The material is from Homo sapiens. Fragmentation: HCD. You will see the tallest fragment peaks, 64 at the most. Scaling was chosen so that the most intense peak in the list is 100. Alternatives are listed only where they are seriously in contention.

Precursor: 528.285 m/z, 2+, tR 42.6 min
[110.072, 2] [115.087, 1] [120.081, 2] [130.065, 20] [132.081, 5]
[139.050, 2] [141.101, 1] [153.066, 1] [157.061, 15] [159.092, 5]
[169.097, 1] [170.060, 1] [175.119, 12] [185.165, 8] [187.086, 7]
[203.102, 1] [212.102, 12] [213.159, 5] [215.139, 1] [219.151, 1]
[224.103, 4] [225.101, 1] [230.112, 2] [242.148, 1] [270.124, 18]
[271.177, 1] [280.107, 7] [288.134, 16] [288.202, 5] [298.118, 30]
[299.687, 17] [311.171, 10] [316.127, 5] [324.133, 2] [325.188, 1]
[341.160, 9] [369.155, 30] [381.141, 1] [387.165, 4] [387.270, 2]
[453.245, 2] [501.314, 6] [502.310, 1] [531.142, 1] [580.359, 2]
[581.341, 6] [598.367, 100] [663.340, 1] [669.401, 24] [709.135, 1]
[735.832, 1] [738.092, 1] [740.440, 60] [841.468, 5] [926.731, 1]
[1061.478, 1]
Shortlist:
#1 EWAAPNVLR | confident, 99%
Modified residues: none
Monoisotopic mass: 1054.5560 Da
Intensity explained: 74%
Bonds covered: 7 of 8
Order taken from the database: E1-W2
Peak assignments:
141.101,int AP-CO
159.092,imm W
169.097,int AP
175.119,y1
185.165,int VL-CO
212.102,int PN
213.159,int VL
271.177,y2-NH3
288.134,a2
288.202,y2
298.118,b2-H2O
299.687,y5 2+
311.171,int PNV
316.127,b2
369.155,b3-H2O
387.165,b3
387.270,y3
501.314,y4
581.341,y5-NH3
598.367,y5
669.401,y6
740.440,y7